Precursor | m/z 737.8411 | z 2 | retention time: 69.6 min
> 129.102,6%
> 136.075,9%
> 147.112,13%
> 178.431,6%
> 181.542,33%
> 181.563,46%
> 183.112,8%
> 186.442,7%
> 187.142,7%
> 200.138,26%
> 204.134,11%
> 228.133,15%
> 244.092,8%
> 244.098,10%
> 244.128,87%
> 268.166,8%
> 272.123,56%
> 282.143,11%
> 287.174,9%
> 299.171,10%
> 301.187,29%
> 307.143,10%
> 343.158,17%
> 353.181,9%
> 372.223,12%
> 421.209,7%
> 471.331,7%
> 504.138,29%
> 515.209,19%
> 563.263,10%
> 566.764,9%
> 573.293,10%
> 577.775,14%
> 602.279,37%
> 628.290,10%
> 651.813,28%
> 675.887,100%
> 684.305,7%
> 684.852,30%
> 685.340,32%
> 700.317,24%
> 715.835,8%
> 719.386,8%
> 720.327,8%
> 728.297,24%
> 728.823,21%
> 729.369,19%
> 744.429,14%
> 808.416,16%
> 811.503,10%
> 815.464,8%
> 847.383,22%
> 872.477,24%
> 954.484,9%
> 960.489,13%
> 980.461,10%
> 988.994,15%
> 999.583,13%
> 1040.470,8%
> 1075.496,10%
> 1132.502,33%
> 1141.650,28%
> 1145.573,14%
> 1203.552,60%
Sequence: [Carbamidomethyl]-DVAGDIFHQQC[Carbamidomethyl]K (uncertain, 55%) or D[Carbamidomethyl]VAGDIFHQQC[Carbamidomethyl]K (outside chance, 35%)
The fragments leave the site open.
Protein match: Glucose-6-phosphate 1-dehydrogenase X (G6pdx, Q00612)
Fragment matches (best match): 129.102 = y1-H2O | 147.112 = y1 | 228.133 = internal-VAG | 244.092 = internal-AGD | 244.128 = a2 | 272.123 = b2 | 307.143 = y2 | 343.158 = b3 | 515.209 = b5 | 563.263 = y4 | 566.764 = y9^2 | 602.279 = y10^2 | 628.290 = b6 | 651.813 = y11^2 | 700.317 = y5 | 728.823 = prec-H2O^2 | 847.383 = y6 | 1040.470 = b9 | 1075.496 = y8 | 1132.502 = y9 | 1203.552 = y10

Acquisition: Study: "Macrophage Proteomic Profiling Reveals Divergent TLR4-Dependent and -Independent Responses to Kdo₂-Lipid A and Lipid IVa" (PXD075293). The material is from Mus musculus. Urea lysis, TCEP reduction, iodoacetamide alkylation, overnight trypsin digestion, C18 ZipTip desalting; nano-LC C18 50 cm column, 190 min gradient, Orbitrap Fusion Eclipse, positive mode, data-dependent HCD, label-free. Conditions of this sample: strain: immortalized bone-marrow-derived macrophages (iBMDM); material: cells; genotype: wild type; treatment: Pam3CSK4 priming then transfected Kdo2-lipid A (double stimulation); time: 6 h priming then 24 h transfection. Digestion enzyme: trypsin. Fragmented using HCD.